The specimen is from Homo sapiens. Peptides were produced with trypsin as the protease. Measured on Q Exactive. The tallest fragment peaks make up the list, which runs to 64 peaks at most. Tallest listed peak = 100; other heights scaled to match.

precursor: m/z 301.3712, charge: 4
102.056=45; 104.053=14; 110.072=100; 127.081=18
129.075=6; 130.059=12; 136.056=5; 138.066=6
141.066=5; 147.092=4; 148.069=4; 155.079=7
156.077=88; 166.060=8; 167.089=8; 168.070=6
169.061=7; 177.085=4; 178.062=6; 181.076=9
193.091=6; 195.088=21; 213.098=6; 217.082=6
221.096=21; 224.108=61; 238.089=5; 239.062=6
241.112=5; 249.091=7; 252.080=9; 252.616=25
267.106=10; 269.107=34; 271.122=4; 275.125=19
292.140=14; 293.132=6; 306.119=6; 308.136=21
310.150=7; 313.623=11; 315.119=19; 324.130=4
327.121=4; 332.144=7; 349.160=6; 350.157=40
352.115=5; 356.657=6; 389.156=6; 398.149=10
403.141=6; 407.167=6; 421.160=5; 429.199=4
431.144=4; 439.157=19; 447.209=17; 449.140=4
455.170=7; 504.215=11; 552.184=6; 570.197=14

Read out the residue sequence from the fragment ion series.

A precursor at m/z 301.3712 with charge 4+ means a neutral mass of 1201.456 Da.

y series from the C-terminal end, starting value H2O + H+ (19.018):
y1 156.077: +137.059 = H
y2 293.132: +137.055 = H
y3 350.157: +57.025 = G
y4 447.209: +97.052 = P
Step from the final y ion to the whole peptide (MH+): 755.25 = a gap that this step does not resolve

b ions, from the N-terminus, starting at a proton (1.007):
b2 269.107: +268.100 = a gap consistent with H + M
b3 398.149: +129.042 = E
b4 455.170: +57.021 = G
b5 570.197: +115.027 = D

Given the precursor mass, the b ion at 570.197 and the y ion at 447.209 break bonds that are 186.06 apart: a gap consistent with W, or A + D, or E + G

So far the sequence reads (268.100 Da)EGD(186.06 Da)PGHH, with masses in place of the unread parts.

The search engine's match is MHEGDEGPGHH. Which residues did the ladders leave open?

268.100 Da is MH, whose residues add up to 268.099.
186.06 Da is EG, whose residues add up to 186.064.
Its calculated mass is 1201.457 Da, and the precursor gives 1201.456.

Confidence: confident, 99%
Fragment annotation:
156.077,y1
293.132,y2
350.157,y3
447.209,y4
224.108,y4++
252.616,y5++
269.107,b2
398.149,b3
455.170,b4
570.197,b5
138.066,y1-H2O
275.125,y2-H2O
332.144,y3-H2O
429.199,y4-H2O
308.136,y6-H2O++
552.184,b5-H2O
241.112,a2
195.088,int(GH)
267.106,int(HE)
292.140,int(PGH)
306.119,int(HEG-H2O)
324.130,int(HEG)
349.160,int(GPGH)
439.157,int(HEGD)
102.056,E immonium
104.053,M immonium
110.072,H immonium